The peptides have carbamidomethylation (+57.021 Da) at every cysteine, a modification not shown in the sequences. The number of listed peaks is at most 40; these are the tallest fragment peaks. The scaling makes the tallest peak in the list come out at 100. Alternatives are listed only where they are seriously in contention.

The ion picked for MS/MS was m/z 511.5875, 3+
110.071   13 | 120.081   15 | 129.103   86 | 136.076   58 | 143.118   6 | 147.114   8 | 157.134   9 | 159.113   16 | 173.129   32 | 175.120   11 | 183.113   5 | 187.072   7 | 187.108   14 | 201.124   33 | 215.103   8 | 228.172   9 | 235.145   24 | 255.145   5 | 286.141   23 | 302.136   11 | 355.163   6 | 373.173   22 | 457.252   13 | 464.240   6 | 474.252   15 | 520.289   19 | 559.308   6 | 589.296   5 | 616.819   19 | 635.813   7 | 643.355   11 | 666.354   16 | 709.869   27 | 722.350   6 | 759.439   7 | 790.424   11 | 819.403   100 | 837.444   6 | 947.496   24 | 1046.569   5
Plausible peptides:
1. YVDVEHFSVPQGR - 0.99
Mods: none | Calculated monoisotopic mass: 1531.7419 Da | Precursor mass error: -0.8 ppm | Explained intensity: 23% | Cleavages seen: 6 of 12 | Measured neutral mass: 1531.741 Da
Labelled peaks: 110.07 is immonium H, 120.08 is immonium F, 136.08 is immonium Y, 175.12 is y1, 235.15 is a2, 457.25 is y4, 464.24 is y8++, 635.81 is y11++, 643.36 is y6, 790.42 is y7

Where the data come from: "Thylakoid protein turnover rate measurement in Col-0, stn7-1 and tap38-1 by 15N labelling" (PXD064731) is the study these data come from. Sample from Arabidopsis thaliana. Recorded for this sample: strain: Col-0; genotype: wild type; treatment: 15N metabolic labelling. Protein cleavage by trypsin. Setup: Orbitrap Exploris 240, HCD.